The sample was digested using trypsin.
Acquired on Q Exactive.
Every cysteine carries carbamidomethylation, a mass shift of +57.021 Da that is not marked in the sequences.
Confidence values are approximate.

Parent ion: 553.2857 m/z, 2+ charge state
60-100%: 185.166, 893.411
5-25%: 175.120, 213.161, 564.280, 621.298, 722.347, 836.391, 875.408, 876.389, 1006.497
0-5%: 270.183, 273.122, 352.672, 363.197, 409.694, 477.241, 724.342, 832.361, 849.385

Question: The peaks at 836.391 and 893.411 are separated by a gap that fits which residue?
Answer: Observed 57.020, residue mass 57.021, matched to glycine (G).

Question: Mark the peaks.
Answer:
175.120	y1
185.166	a2
213.161	b2
270.183	b3
273.122	internal GNT
352.672	y7-18^2
363.197	y3
409.694	y8-18^2
477.241	y4
564.280	y5
621.298	y6
722.347	y7
836.391	y8
875.408	y9-18
876.389	y9-17
893.411	y9
1006.497	y10

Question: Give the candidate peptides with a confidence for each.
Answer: VIGNTGSNSTR, probability 99%

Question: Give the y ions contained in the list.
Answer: y1, y3, y4, y5, y6, y7, y8, y9 and y10.

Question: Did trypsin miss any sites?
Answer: Missed cleavages: none.

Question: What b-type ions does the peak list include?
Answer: b2 and b3.